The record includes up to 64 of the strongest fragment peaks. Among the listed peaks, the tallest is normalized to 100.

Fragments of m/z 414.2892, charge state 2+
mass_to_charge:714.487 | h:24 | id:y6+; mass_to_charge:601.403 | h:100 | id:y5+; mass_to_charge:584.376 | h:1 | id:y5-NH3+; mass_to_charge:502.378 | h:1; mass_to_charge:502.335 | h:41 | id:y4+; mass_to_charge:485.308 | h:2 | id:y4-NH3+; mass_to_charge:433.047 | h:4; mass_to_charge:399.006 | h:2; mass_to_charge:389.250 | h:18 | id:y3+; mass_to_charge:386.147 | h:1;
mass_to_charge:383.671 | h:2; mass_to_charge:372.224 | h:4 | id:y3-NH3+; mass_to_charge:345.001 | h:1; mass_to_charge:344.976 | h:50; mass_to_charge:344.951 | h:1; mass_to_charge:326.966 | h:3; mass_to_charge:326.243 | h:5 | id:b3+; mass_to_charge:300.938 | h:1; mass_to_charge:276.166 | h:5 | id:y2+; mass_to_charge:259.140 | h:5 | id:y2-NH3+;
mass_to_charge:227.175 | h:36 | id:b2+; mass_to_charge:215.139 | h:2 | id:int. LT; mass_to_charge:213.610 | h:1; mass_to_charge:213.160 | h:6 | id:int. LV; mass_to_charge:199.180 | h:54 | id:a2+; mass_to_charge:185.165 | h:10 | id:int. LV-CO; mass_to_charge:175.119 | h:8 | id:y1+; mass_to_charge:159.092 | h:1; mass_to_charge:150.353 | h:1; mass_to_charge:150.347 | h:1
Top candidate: ILVILTR (confidence 0.95)
Modifications: none | Precursor mass error: -0.2 ppm | Bonds covered: 6 of 6 | Precursor neutral mass: 826.564 Da | Stretches of unproven order: none

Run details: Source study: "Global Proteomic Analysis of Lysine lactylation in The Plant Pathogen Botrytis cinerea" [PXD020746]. Recorded for this sample: organism: Botrytis cinerea; strain: B05.10; material: mycelium; genotype: wild type; medium: YEPD; extract: anti-lactyllysine enriched tryptic peptides. Protein digestion was performed with trypsin. Acquisition: HCD on Q Exactive HF.